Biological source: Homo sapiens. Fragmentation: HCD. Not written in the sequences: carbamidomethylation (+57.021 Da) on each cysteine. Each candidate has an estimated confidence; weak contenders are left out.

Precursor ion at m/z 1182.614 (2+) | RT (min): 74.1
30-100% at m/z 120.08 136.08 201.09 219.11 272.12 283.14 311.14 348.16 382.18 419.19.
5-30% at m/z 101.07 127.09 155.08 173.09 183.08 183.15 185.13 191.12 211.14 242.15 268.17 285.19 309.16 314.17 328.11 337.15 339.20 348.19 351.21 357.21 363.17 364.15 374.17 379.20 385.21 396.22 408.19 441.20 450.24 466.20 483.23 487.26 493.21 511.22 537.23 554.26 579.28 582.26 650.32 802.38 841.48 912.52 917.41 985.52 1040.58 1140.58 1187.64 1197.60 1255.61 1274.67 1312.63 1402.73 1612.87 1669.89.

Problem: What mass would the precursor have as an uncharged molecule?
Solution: That works out to 2363.213 Da: (m/z − 1.00728) × 2.

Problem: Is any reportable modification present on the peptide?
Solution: Negative.

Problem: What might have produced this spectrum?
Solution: YFAEALGPLQSFQARPDDLLI, very strong, 99%

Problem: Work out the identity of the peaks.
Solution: 101.07 immonium Q, 120.08 immonium F, 127.09 int(GP-CO), 136.08 immonium Y, 155.08 int(GP), 173.09 int(AE-CO), 183.08 int(AE-H2O), 183.15 int(PL-CO), 185.13 int(AL), 191.12 int(FA-CO), 201.09 int(AE), 211.14 int(PL), 219.11 int(FA), 242.15 int(LQ), 268.17 int(LGP), 272.12 int(AEA), 283.14 a2, 311.14 b2, 314.17 int(EAL), 328.11 int(PDD), 339.20 int(PLQ), 348.16 int(FAE), 363.17 int(QSF), 382.18 b3, 385.21 int(AEAL), 396.22 int(GPLQ), 419.19 int(FAEA), 441.20 int(PDDL), 483.23 a4, 493.21 b4-H2O, 511.22 b4, 582.26 b5, 841.48 y7, 912.52 y8, 1040.58 y9, 1187.64 y10, 1274.67 y11, 1402.73 y12, 1612.87 y14, 1669.89 y15

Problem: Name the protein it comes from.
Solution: Sulfotransferase 1A1 (SULT1A1, P50225), residues 23 to 43; the same sequence is also encoded elsewhere (other genes: 3).